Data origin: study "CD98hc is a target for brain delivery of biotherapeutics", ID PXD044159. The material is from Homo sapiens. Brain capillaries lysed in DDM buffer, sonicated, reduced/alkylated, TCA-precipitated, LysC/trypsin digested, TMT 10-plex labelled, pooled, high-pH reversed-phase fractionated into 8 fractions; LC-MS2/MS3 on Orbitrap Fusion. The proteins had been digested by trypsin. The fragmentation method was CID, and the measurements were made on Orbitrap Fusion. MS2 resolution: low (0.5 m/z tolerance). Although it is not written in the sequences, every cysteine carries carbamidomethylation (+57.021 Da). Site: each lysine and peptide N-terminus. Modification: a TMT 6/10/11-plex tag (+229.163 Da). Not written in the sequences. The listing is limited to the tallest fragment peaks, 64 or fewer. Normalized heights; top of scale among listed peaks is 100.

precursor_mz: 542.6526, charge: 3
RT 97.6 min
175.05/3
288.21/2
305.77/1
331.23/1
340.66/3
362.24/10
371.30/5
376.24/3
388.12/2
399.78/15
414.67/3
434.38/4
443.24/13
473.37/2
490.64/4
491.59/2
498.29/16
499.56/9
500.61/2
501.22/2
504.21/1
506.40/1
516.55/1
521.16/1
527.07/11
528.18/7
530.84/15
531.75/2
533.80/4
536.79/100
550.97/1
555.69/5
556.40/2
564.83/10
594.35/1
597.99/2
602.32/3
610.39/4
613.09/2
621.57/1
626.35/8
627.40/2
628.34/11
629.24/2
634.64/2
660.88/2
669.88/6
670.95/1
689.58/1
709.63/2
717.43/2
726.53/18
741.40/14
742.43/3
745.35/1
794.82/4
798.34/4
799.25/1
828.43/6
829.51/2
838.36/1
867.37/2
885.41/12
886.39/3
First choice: TPVTLGSDQPLLR [99%]
Mods: only the fixed ones | Backbone bonds with an ion: 6 of 12 | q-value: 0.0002 | Taxon: Homo sapiens | Neutral mass: 1624.936 Da
Marked peaks:
- y(1), 175.05
- b(6)^2+, 399.78
- y(7)^2+, 414.67
- y(8)^2+ or b(7)^2+, 443.24
- y(4), 498.29
- y(9)^2+, 499.56
- prec-18^3+, 536.79
- b(9)^2+, 564.83
- b(4)-18, 610.39
- y(5), 626.35
- y(5) M+1, 627.40
- b(4), 628.34
- b(4) M+1, 629.24
- b(11)^2+, 669.88
- b(12)-18^2+, 717.43
- b(12)^2+, 726.53
- y(6) or b(5), 741.40
- b(6), 798.34
- b(6) M+1, 799.25
- y(7), 828.43
- y(7) M+1, 829.51
- y(8) or b(7), 885.41